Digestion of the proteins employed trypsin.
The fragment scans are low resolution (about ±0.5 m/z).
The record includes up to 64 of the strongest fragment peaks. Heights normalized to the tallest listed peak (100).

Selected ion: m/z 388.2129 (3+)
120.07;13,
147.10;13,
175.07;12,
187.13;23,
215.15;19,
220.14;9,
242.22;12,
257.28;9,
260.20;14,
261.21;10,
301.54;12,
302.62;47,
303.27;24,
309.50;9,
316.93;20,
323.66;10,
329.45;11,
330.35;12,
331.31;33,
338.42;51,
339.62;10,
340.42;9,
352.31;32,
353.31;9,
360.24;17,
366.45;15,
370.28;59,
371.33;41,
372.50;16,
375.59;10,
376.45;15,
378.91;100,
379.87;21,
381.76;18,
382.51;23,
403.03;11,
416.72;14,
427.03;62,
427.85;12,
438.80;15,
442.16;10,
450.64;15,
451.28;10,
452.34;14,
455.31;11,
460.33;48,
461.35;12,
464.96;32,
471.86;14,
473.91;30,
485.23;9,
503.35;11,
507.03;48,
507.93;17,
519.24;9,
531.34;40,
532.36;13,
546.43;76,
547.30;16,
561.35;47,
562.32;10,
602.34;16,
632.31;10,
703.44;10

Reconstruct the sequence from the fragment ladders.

The precursor's neutral mass is 1161.617 Da, given m/z 388.2129 and charge 3+.

y ions: C-terminus first, starting mass water plus a proton (19.018):
y1 147.10: +128.08 = K/Q
y2 260.20: +113.10 = L/I
y3 331.31: +71.11 = A
y4 460.33: +129.02 = E
y5 531.34: +71.01 = A
Gap from the last y ion to MH+: 631.28 = a stretch that the mass alone does not identify

b-ion ladder, read starting at the N-terminus, from a single proton (1.007):
b 485.23: +484.22 = a stretch that the mass alone does not identify
b 632.31: +147.08 = F
b 703.44: +71.13 = A

That gives [484.22 Da]FAEAL(K/Q); these steps do not settle the rest. Read L as L or I.

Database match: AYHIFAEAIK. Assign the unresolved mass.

- AYHI: calculated 484.243, observed 484.22
The whole peptide comes to 1161.618 Da, against 1161.617 measured.

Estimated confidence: 99%
What each peak is:
m/z 120.07: Imm-F
m/z 147.10: y1
m/z 260.20: y2
m/z 316.93: b5(2+)
m/z 331.31: y3
m/z 352.31: b6(2+)
m/z 382.51: p-18(3+)
m/z 416.72: b7(2+)
m/z 452.34: b8(2+)
m/z 460.33: y4
m/z 461.35: y4 M+1
m/z 464.96: y8(2+)
m/z 485.23: b4
m/z 531.34: y5
m/z 532.36: y5 M+1
m/z 546.43: y9(2+)
m/z 632.31: b5
m/z 703.44: b6